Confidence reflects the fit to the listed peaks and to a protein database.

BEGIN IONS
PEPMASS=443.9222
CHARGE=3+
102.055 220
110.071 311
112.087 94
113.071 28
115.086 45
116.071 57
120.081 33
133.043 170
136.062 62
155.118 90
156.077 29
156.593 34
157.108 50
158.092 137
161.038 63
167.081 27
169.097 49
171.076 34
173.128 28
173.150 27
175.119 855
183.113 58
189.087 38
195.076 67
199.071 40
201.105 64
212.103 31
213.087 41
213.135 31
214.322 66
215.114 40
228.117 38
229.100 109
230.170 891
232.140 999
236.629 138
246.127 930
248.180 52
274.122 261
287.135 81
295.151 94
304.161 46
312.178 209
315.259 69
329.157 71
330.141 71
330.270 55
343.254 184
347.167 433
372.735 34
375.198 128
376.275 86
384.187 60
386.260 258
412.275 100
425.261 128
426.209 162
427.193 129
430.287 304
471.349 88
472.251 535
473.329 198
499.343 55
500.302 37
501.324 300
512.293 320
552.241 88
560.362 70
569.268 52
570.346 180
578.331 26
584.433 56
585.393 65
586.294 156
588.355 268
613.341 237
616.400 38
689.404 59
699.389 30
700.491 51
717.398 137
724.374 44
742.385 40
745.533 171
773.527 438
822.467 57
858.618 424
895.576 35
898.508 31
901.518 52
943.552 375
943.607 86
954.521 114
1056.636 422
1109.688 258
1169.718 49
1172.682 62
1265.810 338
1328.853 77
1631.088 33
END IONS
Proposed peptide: C(cam)LIK(tmt)NPAER
Certainty: 99%
Modified residues: carbamidomethylation on C1 and a TMT 6/10/11-plex tag on K4
Formula: C54[13C]4H101N16[15N]O16S
Theoretical neutral mass: 1328.7437 Da
Mass error: +0.8 ppm
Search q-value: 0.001
Observed mass: 1328.745 Da
Peak labels:
| m/z | ion |
|---|---|
| 102.06 | immonium E |
| 112.09 | immonium R-NH3 |
| 133.04 | a1 |
| 157.11 | y1-H2O |
| 158.09 | y1-NH3 |
| 175.12 | y1 |
| 228.12 | y4-NH3²⁺ |
| 230.17 | intact tag |
| 236.63 | y4²⁺ |
| 246.13 | a2 |
| 274.12 | b2 |
| 287.14 | y2-NH3 |
| 304.16 | y2 |
| 372.74 | b4²⁺ |
| 375.20 | y3 |
| 472.25 | y4 |
| 569.27 | y5-NH3 |
| 584.43 | internal LIK(tmt) |
| 585.39 | internal IK(tmt)N |
| 586.29 | y5 |
| 943.55 | y6 |
| 1056.64 | y7 |
| 1169.72 | y8 |

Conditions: The specimen is from Homo sapiens. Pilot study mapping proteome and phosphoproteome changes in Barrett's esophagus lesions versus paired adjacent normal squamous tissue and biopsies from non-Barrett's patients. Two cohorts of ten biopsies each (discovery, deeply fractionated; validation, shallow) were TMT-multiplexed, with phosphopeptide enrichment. Experimental condition: material: esophageal biopsy; multiplexed: Barrett's esophagus, paired adjacent normal and non-Barrett's control biopsies. The digesting enzyme was trypsin. The instrument in this experiment was Q Exactive HF-X. Processing: isotope clusters collapsed and converted to charge 1; other peaks left as measured.